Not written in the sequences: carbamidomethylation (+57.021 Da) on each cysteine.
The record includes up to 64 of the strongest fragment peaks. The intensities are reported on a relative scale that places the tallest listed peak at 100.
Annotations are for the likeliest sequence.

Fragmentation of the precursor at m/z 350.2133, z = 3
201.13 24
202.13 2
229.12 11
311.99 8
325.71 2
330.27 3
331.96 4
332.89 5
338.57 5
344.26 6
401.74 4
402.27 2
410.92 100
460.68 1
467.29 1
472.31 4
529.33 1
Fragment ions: 325.71 is y5^2; 410.92 is y7^2 +LG; 311.99 is y8^3 +L; 229.12 is b2 +DL; 201.13 is a2
Candidate peptides:
1) DLLGHRLPK (high)
Modified residues: none | Matched intensity: 80% | Cleavages seen: 3 of 8 | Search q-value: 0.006 | Precursor neutral mass: 1047.618 Da | Order not fixed by the main ion series: L3-G4, H5-K9

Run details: The specimen is from Arabidopsis thaliana. The sample: material: seedlings (2-week-old); extract: anti-GFP immunoprecipitate. Proteins were subjected to digestion with trypsin. Measurements were performed with Orbitrap Fusion as the instrument. Expect fragment mass errors of up to 0.5 m/z.